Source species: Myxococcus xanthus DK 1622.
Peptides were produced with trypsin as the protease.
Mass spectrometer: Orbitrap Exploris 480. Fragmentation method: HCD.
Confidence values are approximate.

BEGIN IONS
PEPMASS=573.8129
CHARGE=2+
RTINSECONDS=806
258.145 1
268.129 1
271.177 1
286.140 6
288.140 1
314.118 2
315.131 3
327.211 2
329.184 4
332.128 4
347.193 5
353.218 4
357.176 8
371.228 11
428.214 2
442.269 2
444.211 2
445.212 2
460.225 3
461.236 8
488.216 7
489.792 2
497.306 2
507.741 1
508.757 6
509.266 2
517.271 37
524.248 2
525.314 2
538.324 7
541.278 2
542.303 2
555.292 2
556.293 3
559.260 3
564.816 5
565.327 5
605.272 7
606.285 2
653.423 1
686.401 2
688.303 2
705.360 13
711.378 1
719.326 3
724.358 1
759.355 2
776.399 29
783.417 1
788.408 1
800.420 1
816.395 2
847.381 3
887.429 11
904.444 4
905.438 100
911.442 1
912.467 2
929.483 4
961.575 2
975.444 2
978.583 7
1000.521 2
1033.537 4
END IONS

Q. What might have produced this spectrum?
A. LKEAMLNEAK
Match confidence: 99%

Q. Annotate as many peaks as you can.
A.
m/z 258.15: internal-KE
m/z 314.12: internal-EAM-H2O
m/z 315.13: internal-NEA
m/z 329.18: y3-H2O
m/z 332.13: internal-EAM
m/z 347.19: y3
m/z 353.22: b3-H2O
m/z 357.18: internal-LNE
m/z 371.23: b3
m/z 428.21: internal-LNEA
m/z 442.27: b4
m/z 444.21: y4-NH3
m/z 445.21: internal-EAML
m/z 460.23: internal-KEAM
m/z 461.24: y4
m/z 488.22: internal-MLNE
m/z 508.76: y9-NH3++
m/z 517.27: y9++
m/z 555.29: b5-H2O
m/z 564.82: p-H2O++
m/z 686.40: b6
m/z 705.36: y6
m/z 776.40: y7
m/z 783.42: b7-NH3
m/z 887.43: y8-H2O
m/z 905.44: y8
m/z 929.48: b8
m/z 1000.52: b9
m/z 1033.54: y9

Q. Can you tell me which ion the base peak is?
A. m/z 905.438, ion y8, the last 8 residues (EAMLNEAK), charge 1+.

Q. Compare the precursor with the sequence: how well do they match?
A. The calculated m/z is 573.8130, so the error is -0.2 ppm.